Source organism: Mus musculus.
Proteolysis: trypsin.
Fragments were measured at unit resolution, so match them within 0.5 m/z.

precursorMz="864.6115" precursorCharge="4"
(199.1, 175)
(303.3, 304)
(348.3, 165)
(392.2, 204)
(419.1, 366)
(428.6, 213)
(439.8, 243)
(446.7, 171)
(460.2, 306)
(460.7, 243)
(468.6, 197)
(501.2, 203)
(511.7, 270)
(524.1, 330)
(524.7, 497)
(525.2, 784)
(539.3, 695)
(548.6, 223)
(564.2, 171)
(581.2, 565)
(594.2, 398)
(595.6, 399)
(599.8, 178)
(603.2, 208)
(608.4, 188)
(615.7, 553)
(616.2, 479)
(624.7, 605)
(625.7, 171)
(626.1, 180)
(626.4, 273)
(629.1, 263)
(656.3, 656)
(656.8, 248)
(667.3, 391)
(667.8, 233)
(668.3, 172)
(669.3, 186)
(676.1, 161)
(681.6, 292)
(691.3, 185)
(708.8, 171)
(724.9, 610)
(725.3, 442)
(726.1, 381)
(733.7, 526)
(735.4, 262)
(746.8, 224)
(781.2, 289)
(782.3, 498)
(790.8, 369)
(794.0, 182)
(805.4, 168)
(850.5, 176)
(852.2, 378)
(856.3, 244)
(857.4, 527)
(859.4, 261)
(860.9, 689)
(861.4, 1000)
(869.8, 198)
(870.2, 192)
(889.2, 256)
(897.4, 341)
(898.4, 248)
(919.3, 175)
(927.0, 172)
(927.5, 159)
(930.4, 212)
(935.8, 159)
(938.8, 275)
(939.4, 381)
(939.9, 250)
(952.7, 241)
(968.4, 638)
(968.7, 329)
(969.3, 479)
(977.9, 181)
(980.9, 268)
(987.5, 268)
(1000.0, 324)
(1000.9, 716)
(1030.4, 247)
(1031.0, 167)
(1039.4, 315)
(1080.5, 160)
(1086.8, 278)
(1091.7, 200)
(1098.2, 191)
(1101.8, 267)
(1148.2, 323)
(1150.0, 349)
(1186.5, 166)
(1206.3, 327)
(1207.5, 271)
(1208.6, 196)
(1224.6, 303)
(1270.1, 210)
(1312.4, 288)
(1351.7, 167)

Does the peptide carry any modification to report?
Yes, specifically carbamidomethylation on C5, carbamidomethylation on C14 and carbamidomethylation on C26.

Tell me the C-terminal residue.
R (arginine).

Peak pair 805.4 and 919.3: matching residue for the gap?
Peak-to-peak difference 113.9; matches asparagine (N), residue mass 114.0.

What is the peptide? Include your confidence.
YRSTC(cam)HNQNSMSIC(cam)EEFSQQADDKGC(cam)FR
Match confidence: 0.99

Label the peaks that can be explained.
y4	539.3
y5	667.3
y6	782.3
y7	897.4
y8	968.4
y10	1224.6
y11^2+	656.3
y15^2+	939.4
y15^3+	626.4
y17^2+	1039.4
y19^2+	1148.2
b6	805.4
b7	919.3
b7^2+	460.2
b9^2+	581.2
b10^2+	624.7
b12^2+	733.7
b14^2+	870.2
y7 isotope	898.4

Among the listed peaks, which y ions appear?
y4, y5, y6, y7, y8, y10, y11, y15, y17 and y19.

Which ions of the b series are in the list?
b6, b7, b9, b10, b12 and b14.

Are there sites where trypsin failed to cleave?
The enzyme failed to cut after R2 and K24, giving a count of 2.

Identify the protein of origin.
Pregnancy zone protein (Pzp, Q61838), residues 273 to 300.